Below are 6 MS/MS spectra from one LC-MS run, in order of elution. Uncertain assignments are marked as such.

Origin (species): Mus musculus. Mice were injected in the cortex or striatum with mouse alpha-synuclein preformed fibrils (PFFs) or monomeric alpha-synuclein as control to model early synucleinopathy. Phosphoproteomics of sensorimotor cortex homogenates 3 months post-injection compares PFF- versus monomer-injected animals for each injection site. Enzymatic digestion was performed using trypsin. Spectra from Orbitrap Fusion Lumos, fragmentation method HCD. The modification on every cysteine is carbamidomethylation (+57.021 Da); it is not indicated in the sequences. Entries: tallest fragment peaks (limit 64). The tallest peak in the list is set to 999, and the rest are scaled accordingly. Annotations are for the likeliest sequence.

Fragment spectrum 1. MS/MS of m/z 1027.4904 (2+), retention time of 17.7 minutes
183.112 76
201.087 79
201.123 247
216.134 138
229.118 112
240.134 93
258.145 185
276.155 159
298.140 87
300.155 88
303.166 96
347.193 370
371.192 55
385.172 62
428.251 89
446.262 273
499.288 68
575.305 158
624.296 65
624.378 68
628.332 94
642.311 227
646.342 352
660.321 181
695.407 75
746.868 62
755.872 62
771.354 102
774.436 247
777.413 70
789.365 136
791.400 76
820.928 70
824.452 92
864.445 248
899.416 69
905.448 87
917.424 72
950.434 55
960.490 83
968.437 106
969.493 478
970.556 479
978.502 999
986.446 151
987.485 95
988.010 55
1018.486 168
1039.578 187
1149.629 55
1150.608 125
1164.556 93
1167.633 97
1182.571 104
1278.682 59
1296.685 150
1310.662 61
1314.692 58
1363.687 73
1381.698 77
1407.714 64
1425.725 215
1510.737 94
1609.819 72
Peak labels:
201.087 → internal AE
201.123 → a2
216.134 → internal SK
229.118 → b2
258.145 → y2-H2O
276.155 → y2
298.140 → b3-H2O
300.155 → internal AEV
303.166 → internal SSK
347.193 → y3
371.192 → internal AEVA
385.172 → b4-H2O
428.251 → y4-H2O
446.262 → y4
575.305 → y5
628.332 → y6-H2O
642.311 → b6-H2O
646.342 → y6
660.321 → b6
755.872 → b14-H3PO4++
771.354 → b7-H2O
774.436 → y7
777.413 → y14-H3PO4++
789.365 → b7
820.928 → y15-H3PO4++
864.445 → y16-H3PO4++
899.416 → b8-H2O
905.448 → b17-H3PO4++
917.424 → b8
970.556 → y9
978.502 → precursor-H3PO4++
986.446 → b9-H3PO4
1018.486 → precursor-H2O++
1039.578 → y10-H3PO4
1167.633 → y11-H3PO4
1182.571 → b11-H3PO4
1296.685 → y12-H3PO4
1310.662 → b12-H3PO4
1381.698 → b13-H3PO4
1425.725 → y13-H3PO4
1510.737 → b14-H3PO4
1609.819 → b15-H3PO4
Possible peptides: {"EVSSKEEQS[Phospho]PVKAEVAEK": "confident"}
Backbone bonds with an ion: 11 of 17
From protein: Microtubule-associated protein 1B (Map1b, P14873)

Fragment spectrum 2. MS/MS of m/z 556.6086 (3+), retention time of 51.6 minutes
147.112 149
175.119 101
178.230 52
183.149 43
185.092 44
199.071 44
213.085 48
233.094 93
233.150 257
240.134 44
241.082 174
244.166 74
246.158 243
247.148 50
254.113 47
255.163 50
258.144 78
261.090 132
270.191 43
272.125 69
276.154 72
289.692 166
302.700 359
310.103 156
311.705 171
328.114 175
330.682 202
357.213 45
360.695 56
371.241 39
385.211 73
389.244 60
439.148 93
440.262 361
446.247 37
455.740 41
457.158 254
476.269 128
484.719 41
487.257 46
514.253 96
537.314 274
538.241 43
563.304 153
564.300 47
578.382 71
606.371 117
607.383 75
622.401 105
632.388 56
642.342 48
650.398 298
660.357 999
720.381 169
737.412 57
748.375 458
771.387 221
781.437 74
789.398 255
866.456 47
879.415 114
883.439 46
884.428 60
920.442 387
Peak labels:
147.112 → y1
185.092 → internal PS
233.094 → internal ME-CO
254.113 → internal PSS-H2O
258.144 → y2-H2O
261.090 → internal ME
270.191 → b2
272.125 → internal PSS
276.154 → y2
330.682 → y6++
371.241 → b3
385.211 → internal PSSI
389.244 → y3
440.262 → b4-H3PO4
455.740 → b8-H3PO4++
476.269 → y4
514.253 → internal PSSIE
537.314 → b5-H3PO4
538.241 → b4
563.304 → y5
642.342 → y6-H2O
650.398 → b6-H3PO4
660.357 → y6
720.381 → a6
748.375 → b6
771.387 → y7-H2O
781.437 → b7-H3PO4
789.398 → y7
879.415 → b7
920.442 → y8
Possible peptides: {"RITS[Phospho]PLMEPSSIEK": "probable", "RIT[Phospho]SPLMEPSSIEK": "unlikely"}
Backbone bonds with an ion: 11 of 13
From protein: Proteasome subunit alpha type-5 (Psma5, Q9Z2U1)

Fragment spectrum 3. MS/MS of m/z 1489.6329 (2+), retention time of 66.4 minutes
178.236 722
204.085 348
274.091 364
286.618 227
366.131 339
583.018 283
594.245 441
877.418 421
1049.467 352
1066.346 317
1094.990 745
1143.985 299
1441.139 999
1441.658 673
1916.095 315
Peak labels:
366.131 → b3
594.245 → b5
877.418 → y8
1049.467 → y10
Possible peptides: {"YSDVEVPASVTGHS[Phospho]FASDGDSGTCSPLR": "unlikely", "YSDVEVPASVTGHSFAS[Phospho]DGDSGTCSPLR": "unlikely", "YSDVEVPAS[Phospho]VTGHSFASDGDSGTCSPLR": "unlikely", "YSDVEVPASVT[Phospho]GHSFASDGDSGTCSPLR": "unlikely"}

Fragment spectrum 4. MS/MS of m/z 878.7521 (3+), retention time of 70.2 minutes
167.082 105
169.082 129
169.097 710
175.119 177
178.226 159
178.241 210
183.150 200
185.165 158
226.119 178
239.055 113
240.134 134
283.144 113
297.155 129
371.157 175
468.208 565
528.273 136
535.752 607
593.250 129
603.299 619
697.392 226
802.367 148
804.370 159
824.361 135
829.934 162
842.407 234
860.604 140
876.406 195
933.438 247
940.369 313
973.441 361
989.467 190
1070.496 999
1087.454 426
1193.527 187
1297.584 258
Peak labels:
169.097 → internal PA
371.157 → internal PGTD
468.208 → internal PPGTD
535.752 → y10++
603.299 → y5
842.407 → b8-H3PO4
876.406 → y8
940.369 → b8
973.441 → y9
989.467 → b9-H3PO4
1070.496 → y10
1087.454 → b9
1297.584 → b11
Possible peptides: {"LTRES[Phospho]GTDFPIPAVPPGTDPETEK": "possible", "LT[Phospho]RESGTDFPIPAVPPGTDPETEK": "unlikely", "LTRESGT[Phospho]DFPIPAVPPGTDPETEK": "unlikely"}
From protein: Septin-4 (Septin4, P28661)

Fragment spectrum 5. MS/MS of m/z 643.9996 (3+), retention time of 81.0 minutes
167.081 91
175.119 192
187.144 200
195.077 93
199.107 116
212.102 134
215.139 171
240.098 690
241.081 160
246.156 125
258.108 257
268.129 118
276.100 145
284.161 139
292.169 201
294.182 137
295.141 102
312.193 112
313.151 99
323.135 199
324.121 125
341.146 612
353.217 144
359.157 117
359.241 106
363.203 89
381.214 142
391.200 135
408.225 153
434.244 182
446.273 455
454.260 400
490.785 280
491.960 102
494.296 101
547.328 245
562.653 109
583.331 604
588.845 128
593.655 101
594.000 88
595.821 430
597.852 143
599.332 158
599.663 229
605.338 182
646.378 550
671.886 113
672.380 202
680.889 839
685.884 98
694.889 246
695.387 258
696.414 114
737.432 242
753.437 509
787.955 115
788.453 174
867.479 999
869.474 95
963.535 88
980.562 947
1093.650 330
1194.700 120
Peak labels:
175.119 → y1
187.144 → internal TL-CO
199.107 → internal PT
215.139 → internal TL
240.098 → b2-H2O
241.081 → b2-NH3
246.156 → y2
258.108 → b2
292.169 → y5++
294.182 → internal PTI-H2O
312.193 → internal PTI
341.146 → b3-H2O
359.157 → b3
359.241 → y3
434.244 → y8++
446.273 → y4
490.785 → y9++
547.328 → y10++
583.331 → y5
588.845 → y11-H2O++
597.852 → y11++
646.378 → y12++
680.889 → y13-H3PO4++
696.414 → y6
737.432 → y14-H3PO4++
753.437 → y7
787.955 → y15-H3PO4++
788.453 → y15-H3PO4++ isotope
867.479 → y8
963.535 → y9-NH3
980.562 → y9
1093.650 → y10
1194.700 → y11
Possible peptides: {"EQTLS[Phospho]PTIINGLHSIAR": "confident"}
Backbone bonds with an ion: 14 of 16
From protein: Protein transport protein Sec31A (Sec31a, Q3UPL0)

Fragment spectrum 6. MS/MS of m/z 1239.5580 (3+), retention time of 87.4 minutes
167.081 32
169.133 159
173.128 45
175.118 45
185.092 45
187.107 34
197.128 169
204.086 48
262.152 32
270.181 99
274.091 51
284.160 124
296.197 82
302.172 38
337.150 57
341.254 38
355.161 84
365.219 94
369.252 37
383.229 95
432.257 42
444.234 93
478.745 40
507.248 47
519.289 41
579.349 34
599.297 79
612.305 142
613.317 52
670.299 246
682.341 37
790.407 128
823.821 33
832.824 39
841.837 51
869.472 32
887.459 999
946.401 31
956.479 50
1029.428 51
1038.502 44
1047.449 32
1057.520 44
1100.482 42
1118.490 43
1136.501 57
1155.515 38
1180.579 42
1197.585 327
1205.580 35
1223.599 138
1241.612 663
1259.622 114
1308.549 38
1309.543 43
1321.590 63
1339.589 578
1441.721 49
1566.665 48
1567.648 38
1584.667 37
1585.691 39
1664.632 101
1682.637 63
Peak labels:
167.081 → internal PS-H2O
169.133 → internal PV-CO
175.118 → y1
185.092 → internal PS
187.107 → internal VS
197.128 → internal PV
262.152 → y2
270.181 → b3
284.160 → internal SPV
296.197 → internal PVV
302.172 → internal SLT
341.254 → a4
369.252 → b4
383.229 → internal SPVV
432.257 → y4
444.234 → y9++
478.745 → y10-H3PO4++
519.289 → y5
613.317 → b6
670.299 → y13++
682.341 → b7-H3PO4
790.407 → y8
887.459 → y9
946.401 → b9-H2O
956.479 → y10-H3PO4
1038.502 → b11-H3PO4
1047.449 → b10-H2O
1057.520 → y11-H3PO4
1118.490 → b11-H2O
1136.501 → b11
1155.515 → y11
1241.612 → y13-H3PO4
1308.549 → b13
1309.543 → b13 isotope
1321.590 → y13-H2O
1339.589 → y13
1441.721 → y15-H3PO4
1584.667 → b17-H3PO4
1664.632 → b17-H2O
1682.637 → b17
Possible peptides: {"VGLVEDS[Phospho]PSTAGDGDDSPVVSLTVPSTS[Phospho]PPSSSGLSR": "likely", "VGLVEDSPS[Phospho]TAGDGDDSPVVSLTVPSTS[Phospho]PPSSSGLSR": "unlikely"}
From protein: Phosphofurin acidic cluster sorting protein 1 (Pacs1, Q8K212)